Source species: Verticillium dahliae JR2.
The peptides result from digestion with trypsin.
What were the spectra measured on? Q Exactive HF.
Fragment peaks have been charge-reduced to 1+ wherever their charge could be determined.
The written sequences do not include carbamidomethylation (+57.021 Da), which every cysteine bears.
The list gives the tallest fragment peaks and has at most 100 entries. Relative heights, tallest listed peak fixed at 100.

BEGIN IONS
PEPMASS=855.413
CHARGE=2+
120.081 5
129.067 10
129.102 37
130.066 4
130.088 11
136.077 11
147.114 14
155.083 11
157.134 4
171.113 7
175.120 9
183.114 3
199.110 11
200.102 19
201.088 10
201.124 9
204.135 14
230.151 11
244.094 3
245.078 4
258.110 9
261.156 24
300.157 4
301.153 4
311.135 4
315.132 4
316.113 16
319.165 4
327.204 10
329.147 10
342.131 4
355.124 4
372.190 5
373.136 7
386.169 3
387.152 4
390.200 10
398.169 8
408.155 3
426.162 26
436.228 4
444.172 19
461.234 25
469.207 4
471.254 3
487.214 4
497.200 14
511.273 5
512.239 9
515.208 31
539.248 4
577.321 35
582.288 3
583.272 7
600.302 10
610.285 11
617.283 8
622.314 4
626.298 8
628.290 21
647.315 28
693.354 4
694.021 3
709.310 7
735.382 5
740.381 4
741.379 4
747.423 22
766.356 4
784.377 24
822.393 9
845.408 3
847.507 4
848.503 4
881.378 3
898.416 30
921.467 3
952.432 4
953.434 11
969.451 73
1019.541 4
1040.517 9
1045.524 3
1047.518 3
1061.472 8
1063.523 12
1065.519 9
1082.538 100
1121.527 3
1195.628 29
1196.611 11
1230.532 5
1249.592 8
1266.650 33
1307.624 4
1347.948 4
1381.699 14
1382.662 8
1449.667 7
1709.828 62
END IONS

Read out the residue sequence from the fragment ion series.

In neutral form, the 2+ precursor at m/z 855.413 has a mass of 1708.811 Da.

We read the y series from the C-terminus, starting from water plus a proton (19.018):
y1 147.114: +128.096 = K
y2 204.135: +57.021 = G
y3 261.156: +57.021 = G
y4 390.200: +129.044 = E
y5 461.234: +71.034 = A
y6 647.315: +186.081 = W
y7 784.377: +137.062 = H
y8 898.416: +114.039 = N
y9 969.451: +71.035 = A
y10 1082.538: +113.087 = L/I
y11 1195.628: +113.090 = L/I
y12 1266.650: +71.022 = A
Remainder from the last y ion to MH+: 443.17 = an unread stretch

For the b series, read from the N-terminus and start from a proton (1.007):
b(n) 129.067: +128.060 = a gap that fits Q, or A + G (order open)
b(n) 200.102: +71.035 = A
b(n) 329.147: +129.045 = E
b(n) 444.172: +115.025 = D
b(n) 515.208: +71.036 = A
b(n) 628.290: +113.082 = L/I
b(n) 741.379: +113.089 = L/I
b(n) 1063.523: +322.144 = an unread stretch
b(n) 1249.592: +186.069 = W
b(n) 1449.667: +200.075 = a gap that fits A + E (order open)
Gap between the last b ion and the whole peptide (MH+, less water): 242.14 = a gap that fits E + L/I, or K + N (order open)

From these steps alone: [128.060 Da]AEDALLANHWAEGGK. L stands for leucine or isoleucine, which have the same mass.

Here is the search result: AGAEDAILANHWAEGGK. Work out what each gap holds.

AG accounts for the 128.060 gap (calc. 128.059).
Calculated mass 1708.817 Da; observed 1708.811 Da.

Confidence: very strong
Annotated peaks:
- 129.067: b2
- 129.102: y1-H2O
- 130.088: y1-NH3
- 147.114: y1
- 200.102: b3
- 201.088: int AE
- 204.135: y2
- 244.094: int EGG
- 245.078: int ED
- 258.110: int GAE
- 261.156: y3
- 300.157: int DAI
- 301.153: a4
- 311.135: b4-H2O
- 315.132: int AEGG
- 316.113: int AED
- 329.147: b4
- 372.190: y4-H2O
- 373.136: int GAED
- 387.152: int AEDA
- 390.200: y4
- 426.162: b5-H2O
- 436.228: int LANH
- 444.172: b5
- 461.234: y5
- 487.214: a6
- 497.200: b6-H2O
- 515.208: b6
- 600.302: a7
- 610.285: b7-H2O
- 628.290: b7
- 647.315: y6
- 741.379: b8
- 766.356: y7-H2O
- 784.377: y7
- 881.378: y8-NH3
- 898.416: y8
- 952.432: y9-NH3
- 969.451: y9
- 1045.524: b11-H2O
- 1063.523: b11
- 1065.519: y10-NH3
- 1082.538: y10
- 1195.628: y11
- 1249.592: b12
- 1266.650: y12
- 1381.699: y13
- 1449.667: b14
- 1709.828: p